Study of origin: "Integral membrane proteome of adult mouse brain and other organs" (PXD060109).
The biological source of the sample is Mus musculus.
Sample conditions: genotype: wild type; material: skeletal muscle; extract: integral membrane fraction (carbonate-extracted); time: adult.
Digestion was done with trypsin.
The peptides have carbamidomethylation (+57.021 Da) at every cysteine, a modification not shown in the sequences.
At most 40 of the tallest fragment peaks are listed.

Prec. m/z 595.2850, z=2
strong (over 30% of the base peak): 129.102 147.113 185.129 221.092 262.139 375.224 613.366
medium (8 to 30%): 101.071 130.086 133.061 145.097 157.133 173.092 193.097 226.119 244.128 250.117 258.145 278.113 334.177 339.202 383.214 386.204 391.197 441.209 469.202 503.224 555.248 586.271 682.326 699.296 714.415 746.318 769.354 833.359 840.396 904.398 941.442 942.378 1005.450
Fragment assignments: 383.214 is y3 | 746.318 is y6 | 833.359 is y7 | 904.398 is y8 | 1005.450 is y9 | 503.224 is y9²⁺ | 185.129 is b2 | 682.326 is y6-CH4SO | 769.354 is y7-CH4SO | 840.396 is y8-CH4SO | 941.442 is y9-CH4SO | 339.202 is b4-H2O | 157.133 is a2 | 586.271 is prec-H2O²⁺ | 226.119 is internal-ATA-H2O | 244.128 is internal-ATA
First choice: LATASTM[+15.9949]DHAR [near certain, 99%]
Mods: oxidation on M7 | Elemental formula: C47H80N16O18S | Precursor mass error: -0.2 ppm | Share of listed intensity explained: 33% | Backbone bonds with an ion: 5 of 10 | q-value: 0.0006 | Organism: Mus musculus | Residues the ladder does not order: L1-A2, T6-D8, H9-R11